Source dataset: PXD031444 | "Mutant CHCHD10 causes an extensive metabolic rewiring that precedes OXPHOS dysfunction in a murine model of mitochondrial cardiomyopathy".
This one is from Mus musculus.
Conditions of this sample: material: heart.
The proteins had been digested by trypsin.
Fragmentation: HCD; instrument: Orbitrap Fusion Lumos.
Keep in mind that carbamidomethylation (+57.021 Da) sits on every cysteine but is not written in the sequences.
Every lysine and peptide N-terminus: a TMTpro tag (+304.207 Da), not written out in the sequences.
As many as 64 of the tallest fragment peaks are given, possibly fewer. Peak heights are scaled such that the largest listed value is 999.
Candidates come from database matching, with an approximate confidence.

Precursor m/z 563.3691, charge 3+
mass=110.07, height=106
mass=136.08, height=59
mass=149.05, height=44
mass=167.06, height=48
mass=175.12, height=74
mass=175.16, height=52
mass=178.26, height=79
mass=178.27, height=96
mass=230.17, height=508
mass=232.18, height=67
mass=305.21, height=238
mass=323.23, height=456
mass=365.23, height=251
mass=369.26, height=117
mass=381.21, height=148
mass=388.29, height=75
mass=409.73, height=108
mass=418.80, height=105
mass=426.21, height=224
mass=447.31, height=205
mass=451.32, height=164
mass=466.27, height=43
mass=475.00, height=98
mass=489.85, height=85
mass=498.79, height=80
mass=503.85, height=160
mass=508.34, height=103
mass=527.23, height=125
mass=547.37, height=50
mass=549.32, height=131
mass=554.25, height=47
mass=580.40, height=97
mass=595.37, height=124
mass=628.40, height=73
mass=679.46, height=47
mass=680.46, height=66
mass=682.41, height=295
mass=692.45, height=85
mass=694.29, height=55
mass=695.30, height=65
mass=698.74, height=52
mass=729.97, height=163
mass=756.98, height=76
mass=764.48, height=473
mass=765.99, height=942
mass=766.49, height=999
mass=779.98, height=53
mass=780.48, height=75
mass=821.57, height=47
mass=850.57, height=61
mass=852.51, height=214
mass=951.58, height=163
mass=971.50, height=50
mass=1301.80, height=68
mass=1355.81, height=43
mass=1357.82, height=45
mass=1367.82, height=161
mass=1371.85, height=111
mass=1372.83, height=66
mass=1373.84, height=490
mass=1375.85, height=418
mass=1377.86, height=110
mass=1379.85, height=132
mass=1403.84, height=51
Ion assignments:
y1 +K 451.32
y2 +G 508.34
y3 +S 595.37
y4 +S 682.41
y6 +GI 852.51
y7 +V 951.58
b1 2+ +K 369.26
b2 2+ +V 418.80
b3 2+ +G 447.31
b4 2+ +I 503.85
b5 2+ +S 547.37
tag ion 305.21
Top hit: KVGISSGK (high)
Mods: only the fixed ones
Molecular formula: C57[13C]21H137N13[15N]6O20
Matched intensity: 19%
Bond coverage: 7 of 7
Species: Mus musculus
Measured neutral mass: 1687.085 Da